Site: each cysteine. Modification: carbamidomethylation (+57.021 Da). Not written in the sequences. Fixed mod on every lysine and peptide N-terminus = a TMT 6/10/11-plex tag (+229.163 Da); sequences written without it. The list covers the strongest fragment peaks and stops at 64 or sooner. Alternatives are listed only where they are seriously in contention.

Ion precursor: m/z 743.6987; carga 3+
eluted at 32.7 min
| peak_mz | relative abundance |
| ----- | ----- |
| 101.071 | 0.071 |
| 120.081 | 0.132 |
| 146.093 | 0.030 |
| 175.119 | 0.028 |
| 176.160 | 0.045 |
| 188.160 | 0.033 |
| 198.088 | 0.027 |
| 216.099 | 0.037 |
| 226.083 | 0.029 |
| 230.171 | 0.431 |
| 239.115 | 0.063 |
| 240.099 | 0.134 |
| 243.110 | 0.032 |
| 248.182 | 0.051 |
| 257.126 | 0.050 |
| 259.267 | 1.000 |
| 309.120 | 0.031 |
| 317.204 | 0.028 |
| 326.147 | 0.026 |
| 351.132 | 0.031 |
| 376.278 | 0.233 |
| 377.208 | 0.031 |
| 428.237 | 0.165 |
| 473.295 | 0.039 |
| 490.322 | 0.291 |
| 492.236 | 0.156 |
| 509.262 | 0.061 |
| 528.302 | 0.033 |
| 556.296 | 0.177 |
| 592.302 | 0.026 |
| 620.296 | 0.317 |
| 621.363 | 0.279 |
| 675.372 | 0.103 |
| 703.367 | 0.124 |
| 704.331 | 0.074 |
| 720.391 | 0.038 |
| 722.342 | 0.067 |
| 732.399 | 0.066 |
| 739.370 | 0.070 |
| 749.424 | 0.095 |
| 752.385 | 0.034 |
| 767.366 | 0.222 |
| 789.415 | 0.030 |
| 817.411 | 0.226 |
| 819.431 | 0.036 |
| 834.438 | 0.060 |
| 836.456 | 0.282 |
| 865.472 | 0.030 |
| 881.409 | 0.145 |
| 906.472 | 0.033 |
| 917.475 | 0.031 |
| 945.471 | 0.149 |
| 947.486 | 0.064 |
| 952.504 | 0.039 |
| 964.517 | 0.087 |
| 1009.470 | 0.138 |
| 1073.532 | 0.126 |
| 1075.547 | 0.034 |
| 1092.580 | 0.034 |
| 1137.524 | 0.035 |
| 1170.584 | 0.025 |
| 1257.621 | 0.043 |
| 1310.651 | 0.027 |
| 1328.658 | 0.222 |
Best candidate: M[Oxidation]DQFNQQQQSQMNK
Probability: 0.99
Could also be: -
Mods: oxidation on M1; Formula: C86[13C]8H151N25[15N]2O31S2; Calculated mass: 2228.0720 Da; Precursor mass error: +1.0 ppm; Share of listed intensity explained: 62%; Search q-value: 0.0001; Protein's organism: Bacillus subtilis
Matched peaks: {"101.071": "immonium Q", "120.081": "immonium F", "230.171": "tag ion", "376.278": "y1", "377.208": "b1", "428.237": "b2-CH4SO", "473.295": "y2-NH3", "490.322": "y2", "492.236": "b2", "556.296": "b3-CH4SO", "592.302": "a3", "620.296": "b3", "621.363": "y3", "703.367": "b4-CH4SO", "732.399": "y4-NH3", "739.370": "a4", "749.424": "y4", "767.366": "b4", "817.411": "b5-CH4SO", "819.431": "y5-NH3", "836.456": "y5", "881.409": "b5", "945.471": "b6-CH4SO", "947.486": "y6-NH3", "964.517": "y6", "1009.470": "b6", "1073.532": "b7-CH4SO", "1075.547": "y7-NH3", "1092.580": "y7", "1137.524": "b7"}

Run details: In terms of species, the sample is from Bacillus subtilis PY79. Sample details: strain: PY79; material: mature spores; extract: high pH reversed-phase peptide fraction; fraction: 3. Digested with trypsin. The instrument was Orbitrap Fusion.